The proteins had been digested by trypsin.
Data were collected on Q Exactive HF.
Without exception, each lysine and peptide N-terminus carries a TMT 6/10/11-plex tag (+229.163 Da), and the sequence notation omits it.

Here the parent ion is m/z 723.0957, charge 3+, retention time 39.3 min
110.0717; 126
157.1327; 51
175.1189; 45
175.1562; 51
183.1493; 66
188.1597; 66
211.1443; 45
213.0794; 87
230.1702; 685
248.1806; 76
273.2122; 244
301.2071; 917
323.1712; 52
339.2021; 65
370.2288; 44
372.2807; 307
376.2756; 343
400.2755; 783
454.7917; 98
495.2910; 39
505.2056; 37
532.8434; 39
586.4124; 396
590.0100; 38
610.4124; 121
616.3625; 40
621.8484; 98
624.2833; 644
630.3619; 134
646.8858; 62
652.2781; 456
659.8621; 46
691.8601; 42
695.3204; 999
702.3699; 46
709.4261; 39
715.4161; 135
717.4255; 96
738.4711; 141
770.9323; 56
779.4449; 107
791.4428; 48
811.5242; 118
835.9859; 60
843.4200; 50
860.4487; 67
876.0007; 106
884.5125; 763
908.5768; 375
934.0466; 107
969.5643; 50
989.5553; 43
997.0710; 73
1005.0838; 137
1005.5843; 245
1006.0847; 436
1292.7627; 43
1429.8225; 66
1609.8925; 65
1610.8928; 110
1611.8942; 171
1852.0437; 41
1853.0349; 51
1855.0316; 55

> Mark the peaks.
ion	m/z
y1	376.2756
y3	586.4124
y5	811.5242
y6	908.5768
y6 2+	454.7917
y7 2+	532.8434
y9	1292.7627
y9 2+	646.8858
y10	1429.8225
y10 2+	715.4161
y11 2+	779.4449
y12 2+	835.9859
y13 2+	884.5125
y13 3+	590.0100
y14 2+	934.0466
b1	301.2071
b2	400.2755
b4	610.4124
b5	738.4711
b7 2+	495.2910
b9 2+	630.3619
b12 2+	791.4428
y11-NH3 2+	770.9323
y13-NH3 2+	876.0007
b9-NH3 2+	621.8484
a1	273.2122
a2	372.2807
parent-NH3 3+	717.4255
int. PI-CO	183.1493
int. PI	211.1443
int. PPQ	323.1712
int. PIQ	339.2021
imm. H	110.0717
cleaved tag	230.1702

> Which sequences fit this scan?
- AVPIQHNNRPPQPLK (prob. 0.99)